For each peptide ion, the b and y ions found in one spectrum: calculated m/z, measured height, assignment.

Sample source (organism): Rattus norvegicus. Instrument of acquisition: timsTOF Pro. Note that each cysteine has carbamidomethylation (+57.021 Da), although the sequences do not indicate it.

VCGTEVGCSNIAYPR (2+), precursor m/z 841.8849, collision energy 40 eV
1423.66; 15.3% [y13]
1411.60; 21.8% [b13]
1366.64; 9.8% [y12]
1265.59; 23.3% [y11]
1248.53; 28.5% [b12]
1177.50; 9.5% [b11]
1136.55; 38.4% [y10]
1064.41; 17.5% [b10]
1037.48; 100.0% [y9]
980.46; 10.1% [y8]
950.37; 12.3% [b9]
863.34; 12.3% [b8]
820.43; 31.9% [y7]
733.40; 36.2% [y6]
703.31; 14.4% [b7]
646.29; 52.8% [b6]
619.36; 26.4% [y5]
547.22; 57.4% [b5]
506.27; 44.5% [y4]
435.24; 65.0% [y3]
418.18; 40.8% [b4]
317.13; 21.8% [b3]
272.17; 48.2% [y2]
260.11; 13.5% [b2]

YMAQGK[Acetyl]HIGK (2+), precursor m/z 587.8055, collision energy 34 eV
1028.50; 5.1% [b9]
1011.54; 14.9% [y9]
971.48; 7.6% [b8]
880.50; 100.0% [y8]
858.39; 15.5% [b7]
809.46; 23.2% [y7]
721.33; 6.3% [b6]
681.40; 63.6% [y6]
624.38; 16.3% [y5]
551.23; 11.9% [b5]
494.21; 8.0% [b4]
454.28; 23.5% [y4]
366.15; 14.1% [b3]
317.22; 10.1% [y3]
295.11; 33.9% [b2]
204.13; 18.3% [y2]

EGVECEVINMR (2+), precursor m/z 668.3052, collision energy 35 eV
1206.56; 26.5% [y10]
921.43; 41.6% [y7]
916.41; 100.0% [b8]
803.32; 26.5% [b7]
761.40; 70.8% [y6]
704.26; 53.1% [b6]
632.35; 75.2% [y5]
533.29; 41.6% [y4]
420.20; 59.3% [y3]

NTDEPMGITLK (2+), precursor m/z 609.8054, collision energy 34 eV
1104.56; 50.4% [y10]
1003.51; 51.2% [y9]
888.49; 75.2% [y8]
759.44; 39.2% [y7]
662.39; 60.8% [y6]
531.35; 100.0% [y5]
460.17; 52.8% [b4]
361.24; 43.2% [y3]

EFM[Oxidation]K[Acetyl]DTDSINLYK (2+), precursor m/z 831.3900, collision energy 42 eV
1238.63; 69.2% [y10]
1068.52; 78.0% [y9]
953.49; 75.8% [y8]
925.36; 73.6% [b7]
852.45; 74.7% [y7]
810.33; 24.2% [b6]
737.42; 81.3% [y6]
709.29; 100.0% [b5]
650.39; 36.3% [y5]
594.26; 83.5% [b4]
537.30; 64.8% [y4]
424.15; 39.6% [b3]
423.26; 69.2% [y3]
310.18; 82.4% [y2]

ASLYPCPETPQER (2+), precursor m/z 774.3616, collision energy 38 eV
1276.56; 8.9% [y10]
1116.50; 8.0% [b10]
1113.50; 91.1% [y9]
1019.45; 27.7% [b9]
918.40; 23.2% [b8]
856.42; 100.0% [y7]
692.31; 22.3% [b6]
630.32; 38.4% [y5]
529.27; 35.7% [y4]
435.22; 49.1% [b4]

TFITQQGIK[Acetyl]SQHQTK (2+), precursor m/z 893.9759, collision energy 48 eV
1538.83; 7.1% [y13]
1425.74; 11.5% [y12]
1324.70; 20.3% [y11]
1196.64; 6.6% [y10]
1068.58; 21.4% [y9]
1059.58; 23.1% [b9]
1011.56; 25.3% [y8]
898.47; 65.4% [y7]
889.48; 43.9% [b8]
776.39; 33.0% [b7]
728.37; 22.5% [y6]
719.37; 26.4% [b6]
641.34; 52.7% [y5]
591.31; 25.3% [b5]
513.28; 79.1% [y4]
463.26; 31.9% [b4]
376.22; 73.6% [y3]
362.21; 100.0% [b3]
249.12; 69.8% [b2]
248.16; 48.3% [y2]

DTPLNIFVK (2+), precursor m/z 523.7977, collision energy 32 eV
830.51; 36.0% [y7]
733.46; 20.9% [y6]
620.38; 100.0% [y5]
506.33; 37.2% [y4]
393.25; 69.8% [y3]

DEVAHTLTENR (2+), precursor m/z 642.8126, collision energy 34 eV
1110.51; 9.2% [b10]
1040.55; 28.5% [y9]
996.46; 58.4% [b9]
941.48; 100.0% [y8]
870.44; 33.8% [y7]
867.42; 36.2% [b8]
766.37; 53.9% [b7]
733.38; 66.2% [y6]
653.29; 49.2% [b6]
632.34; 27.7% [y5]
552.24; 70.8% [b5]
519.25; 50.0% [y4]
418.20; 32.3% [y3]
415.18; 31.5% [b4]
344.15; 55.4% [b3]
289.16; 63.9% [y2]
245.08; 58.4% [b2]

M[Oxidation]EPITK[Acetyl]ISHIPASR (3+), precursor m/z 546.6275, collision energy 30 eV
1151.65; 42.8% [y10]
1050.61; 27.1% [y9]
880.50; 51.8% [y8]
767.42; 34.9% [y7]
745.92; 47.0% [y13 2+]
681.40; 100.0% [y12 2+]
680.38; 39.2% [y6]
632.87; 51.2% [y11 2+]
588.27; 33.7% [b5]
576.33; 50.6% [y10 2+]
548.28; 47.0% [b9 2+]
543.32; 55.4% [y5]
487.22; 15.1% [b4]
430.24; 81.9% [y4]
374.14; 69.9% [b3]
333.19; 50.0% [y3]
277.09; 62.6% [b2]
272.17; 57.2% [y5 2+]

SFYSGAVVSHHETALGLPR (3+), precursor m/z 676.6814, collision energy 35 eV
1415.78; 3.9% [y13]
1316.71; 20.4% [y12]
1217.64; 27.6% [y11]
1130.61; 27.2% [y10]
993.55; 20.4% [y9]
897.47; 100.0% [y17 2+]
856.49; 36.2% [y8]
815.94; 56.2% [y16 2+]
811.40; 3.2% [b8]
772.42; 46.6% [y15 2+]
743.91; 76.0% [y14 2+]
727.45; 17.9% [y7]
708.39; 27.2% [y13 2+]
701.82; 29.8% [b13 2+]
658.86; 55.9% [y12 2+]
651.30; 21.1% [b12 2+]
613.26; 22.9% [b6]
609.32; 22.2% [y11 2+]
565.81; 28.7% [y10 2+]
497.28; 22.2% [y9 2+]
442.28; 25.8% [y4]
398.17; 19.7% [b3]
235.11; 19.7% [b2]